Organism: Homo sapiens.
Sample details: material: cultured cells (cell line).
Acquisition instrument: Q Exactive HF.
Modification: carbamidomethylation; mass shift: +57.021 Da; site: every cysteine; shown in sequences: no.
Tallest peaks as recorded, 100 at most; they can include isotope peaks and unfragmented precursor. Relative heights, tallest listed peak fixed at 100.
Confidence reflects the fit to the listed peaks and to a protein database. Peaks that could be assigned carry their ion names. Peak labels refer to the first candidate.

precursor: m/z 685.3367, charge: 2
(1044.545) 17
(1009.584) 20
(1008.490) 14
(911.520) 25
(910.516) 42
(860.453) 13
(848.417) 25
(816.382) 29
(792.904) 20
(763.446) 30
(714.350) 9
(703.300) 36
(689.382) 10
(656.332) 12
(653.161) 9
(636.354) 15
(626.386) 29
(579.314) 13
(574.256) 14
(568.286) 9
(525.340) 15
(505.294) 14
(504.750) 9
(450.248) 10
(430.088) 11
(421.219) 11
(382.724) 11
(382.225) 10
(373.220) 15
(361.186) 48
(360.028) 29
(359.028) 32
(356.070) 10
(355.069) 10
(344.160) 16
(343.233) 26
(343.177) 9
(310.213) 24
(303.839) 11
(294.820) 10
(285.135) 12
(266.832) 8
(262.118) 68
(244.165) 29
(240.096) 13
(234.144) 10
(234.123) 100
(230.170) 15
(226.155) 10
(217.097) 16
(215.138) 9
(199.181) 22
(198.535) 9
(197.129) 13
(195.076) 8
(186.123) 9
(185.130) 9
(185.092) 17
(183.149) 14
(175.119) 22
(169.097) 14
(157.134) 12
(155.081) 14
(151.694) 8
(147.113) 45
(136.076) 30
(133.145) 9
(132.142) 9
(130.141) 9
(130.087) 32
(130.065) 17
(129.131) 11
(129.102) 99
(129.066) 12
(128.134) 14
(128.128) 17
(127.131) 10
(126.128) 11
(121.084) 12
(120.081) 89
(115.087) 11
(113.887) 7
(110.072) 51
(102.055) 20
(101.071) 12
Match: no peptide assigned
Precursor neutral mass: 1368.659 Da